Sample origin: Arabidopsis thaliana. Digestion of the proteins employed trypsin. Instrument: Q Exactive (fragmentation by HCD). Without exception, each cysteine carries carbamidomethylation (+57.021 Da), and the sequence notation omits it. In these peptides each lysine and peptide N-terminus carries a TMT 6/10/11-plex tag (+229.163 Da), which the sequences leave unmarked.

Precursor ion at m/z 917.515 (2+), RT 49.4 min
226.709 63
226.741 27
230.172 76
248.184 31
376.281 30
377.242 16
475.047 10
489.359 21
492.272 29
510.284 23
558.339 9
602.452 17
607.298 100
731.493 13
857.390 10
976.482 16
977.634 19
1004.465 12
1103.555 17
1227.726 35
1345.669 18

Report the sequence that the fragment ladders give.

With m/z 917.515 and charge 2+, the precursor has a neutral mass of 1833.015 Da.

y series, C-terminal residue first, counted from water plus a proton (19.018):
y1 376.281: +357.263 = K(+229.16)
y2 489.359: +113.078 = L/I
y3 602.452: +113.093 = L/I
y4 731.493: +129.041 = E
y6 977.634: +246.141 = a gap that could be F + V
y8 1227.726: +250.092 = a gap that could be S + Y
Last y ion to MH+: 606.30 = a stretch that the mass alone does not identify

b ladder, read from the N-terminal end, beginning with a proton (1.007):
b1 377.242: +376.235 = F with the terminal +229.16
b2 492.272: +115.030 = D
b3 607.298: +115.026 = perhaps D
b5 857.390: +250.092 = a gap that could be S + Y
b6 1004.465: +147.075 = F
b(n) 1345.669: +341.204 = a stretch that the mass alone does not identify
MH+ - H2O - last b ion: 470.34 = a gap that could be K(+229.16) + L/I

From b 1004.465, y 731.493 and the neutral mass: 99.07 = V

That gives FD(115.026 Da)(250.092 Da)FVELLK; these steps do not settle the rest. Read L as L or I.

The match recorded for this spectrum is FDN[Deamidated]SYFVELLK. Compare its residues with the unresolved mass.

- N[Deamidated]: calculated 115.027, observed 115.026
- SY: calculated 250.095, observed 250.092
Peptide mass: 1832.997 Da (calculated).

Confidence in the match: 99%
Interpreted peaks:
230.17 → intact tag
376.28 → y1
377.24 → b1
489.36 → y2
492.27 → b2
602.45 → y3
607.30 → b3
731.49 → y4
857.39 → b5
976.48 → a6
977.63 → y6
1004.47 → b6
1103.56 → b7
1227.73 → y8
1345.67 → b9